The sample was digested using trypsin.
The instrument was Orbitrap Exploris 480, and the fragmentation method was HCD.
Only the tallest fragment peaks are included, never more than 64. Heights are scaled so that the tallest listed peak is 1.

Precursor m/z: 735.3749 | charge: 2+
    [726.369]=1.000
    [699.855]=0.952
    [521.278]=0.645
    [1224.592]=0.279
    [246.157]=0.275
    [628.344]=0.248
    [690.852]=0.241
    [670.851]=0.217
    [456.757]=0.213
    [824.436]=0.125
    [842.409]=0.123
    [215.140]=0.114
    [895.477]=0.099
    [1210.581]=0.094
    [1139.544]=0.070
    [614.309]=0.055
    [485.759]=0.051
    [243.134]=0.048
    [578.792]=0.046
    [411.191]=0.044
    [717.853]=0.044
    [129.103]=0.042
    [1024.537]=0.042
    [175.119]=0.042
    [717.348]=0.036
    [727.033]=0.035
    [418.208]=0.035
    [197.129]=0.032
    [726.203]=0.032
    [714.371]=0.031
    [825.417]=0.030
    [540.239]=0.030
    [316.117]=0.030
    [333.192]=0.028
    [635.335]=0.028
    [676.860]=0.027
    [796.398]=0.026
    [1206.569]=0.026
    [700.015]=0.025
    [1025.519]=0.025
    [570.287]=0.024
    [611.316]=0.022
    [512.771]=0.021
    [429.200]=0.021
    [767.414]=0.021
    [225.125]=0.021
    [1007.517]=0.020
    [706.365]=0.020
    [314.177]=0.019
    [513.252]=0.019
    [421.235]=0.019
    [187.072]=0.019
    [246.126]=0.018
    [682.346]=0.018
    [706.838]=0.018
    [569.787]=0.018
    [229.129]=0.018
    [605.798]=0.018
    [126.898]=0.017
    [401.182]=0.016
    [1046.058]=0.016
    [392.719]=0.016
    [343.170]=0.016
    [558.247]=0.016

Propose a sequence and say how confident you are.
ELADEAGRPLGDRA
Chance of being right: 0.99

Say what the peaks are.
246.157 [y(2) +RA], 418.208 [y(4) +GD], 628.344 [y(6) +PL], 421.235 [y(8)^2+ +GR], 456.757 [y(9)^2+ +A], 521.278 [y(10)^2+ +E], 578.792 [y(11)^2+ +D], 614.309 [y(12)^2+ +A], 670.851 [y(13)^2+ +L], 243.134 [b(2) +EL], 314.177 [b(3) +A], 429.200 [b(4) +D], 558.247 [b(5) +E], 842.409 [b(8) +AGR], 1224.592 [b(12)], 690.852 [b(13)^2+ +R], 229.129 [y(2)-NH3], 343.170 [y(3)-H2O], 401.182 [y(4)-NH3], 611.316 [y(6)-NH3], 767.414 [y(7)-NH3], 824.436 [y(8)-NH3], 895.477 [y(9)-NH3], 1024.537 [y(10)-NH3], 512.771 [y(10)-NH3^2+], 1139.544 [y(11)-NH3], 569.787 [y(11)-H2O^2+], 570.287 [y(11)-NH3^2+], 1210.581 [y(12)-NH3], 605.798 [y(12)-NH3^2+], 225.125 [b(2)-H2O], 411.191 [b(4)-H2O], 540.239 [b(5)-H2O], 1206.569 [b(12)-H2O], 682.346 [b(13)-NH3^2+], 215.140 [a(2)], 726.369 [precursor-H2O^2+], 187.072 [int. AD], 316.117 [int. ADE]

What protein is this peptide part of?
Low molecular weight phosphatase family protein (C3Y92_00525, A0A4P6HRR9, Solidesulfovibrio carbinolicus), residues 137 to 150.

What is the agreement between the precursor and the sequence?
Expected m/z 735.3708; deviation +5.6 ppm.

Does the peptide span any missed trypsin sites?
1 missed: after R13.

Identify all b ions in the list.
b2, b3, b4, b5, b8, b12 and b13.